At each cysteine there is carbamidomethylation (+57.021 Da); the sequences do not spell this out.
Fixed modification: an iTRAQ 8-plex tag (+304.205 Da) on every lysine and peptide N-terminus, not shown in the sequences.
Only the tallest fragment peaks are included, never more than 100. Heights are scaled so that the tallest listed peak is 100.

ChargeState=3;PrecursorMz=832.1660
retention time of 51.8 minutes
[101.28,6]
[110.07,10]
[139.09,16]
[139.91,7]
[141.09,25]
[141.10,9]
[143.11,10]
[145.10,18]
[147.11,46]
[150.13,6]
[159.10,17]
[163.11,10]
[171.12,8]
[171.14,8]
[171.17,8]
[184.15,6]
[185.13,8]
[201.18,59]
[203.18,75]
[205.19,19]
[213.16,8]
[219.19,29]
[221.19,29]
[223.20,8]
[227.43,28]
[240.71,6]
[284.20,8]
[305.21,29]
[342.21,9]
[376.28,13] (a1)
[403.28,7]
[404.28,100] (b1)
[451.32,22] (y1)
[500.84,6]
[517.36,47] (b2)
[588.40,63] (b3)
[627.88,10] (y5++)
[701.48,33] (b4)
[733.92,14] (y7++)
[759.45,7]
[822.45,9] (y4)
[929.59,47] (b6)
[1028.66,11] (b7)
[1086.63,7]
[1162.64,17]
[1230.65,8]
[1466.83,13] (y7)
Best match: VLALLDVPDKNQEK 99%
Cleavages seen: 9 of 13
Order not fixed by the main ion series: L5-D6, P8-D9, N11-E13

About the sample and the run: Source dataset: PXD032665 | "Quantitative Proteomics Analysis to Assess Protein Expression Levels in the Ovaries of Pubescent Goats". Sample origin: Capra hircus. Experimental condition: strain: Anhui white goat; material: ovary; itraq mix: prepubertal and pubertal ovaries. Proteins were cut into peptides with trypsin. Instrument of acquisition: Q Exactive HF.